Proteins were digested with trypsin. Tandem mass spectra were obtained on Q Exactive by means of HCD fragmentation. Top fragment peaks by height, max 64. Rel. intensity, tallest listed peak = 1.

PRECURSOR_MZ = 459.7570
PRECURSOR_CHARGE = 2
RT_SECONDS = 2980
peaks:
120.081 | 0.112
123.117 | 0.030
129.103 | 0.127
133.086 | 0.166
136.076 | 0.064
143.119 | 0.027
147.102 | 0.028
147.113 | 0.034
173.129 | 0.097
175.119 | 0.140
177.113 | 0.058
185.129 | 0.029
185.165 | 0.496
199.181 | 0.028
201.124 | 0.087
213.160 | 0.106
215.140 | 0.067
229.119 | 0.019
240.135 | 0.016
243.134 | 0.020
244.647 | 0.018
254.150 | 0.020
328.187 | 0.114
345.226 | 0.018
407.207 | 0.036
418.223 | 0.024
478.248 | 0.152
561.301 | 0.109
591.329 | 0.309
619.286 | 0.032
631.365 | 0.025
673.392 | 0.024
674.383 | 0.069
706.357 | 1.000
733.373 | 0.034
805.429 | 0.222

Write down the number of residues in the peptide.
Its length is 8 residues.

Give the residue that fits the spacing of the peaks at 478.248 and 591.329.
The observed gap, 113.081, agrees with the residue mass of leucine or isoleucine (L/I), 113.084.

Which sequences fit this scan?
IVDLATMR - 0.99

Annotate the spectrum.
mz,ion
175.12,y1
185.13,int(LA)
185.17,a2
201.12,int(DL-CO)
213.16,b2
229.12,int(DL)
328.19,b3
407.21,y3
478.25,y4
591.33,y5
706.36,y6
805.43,y7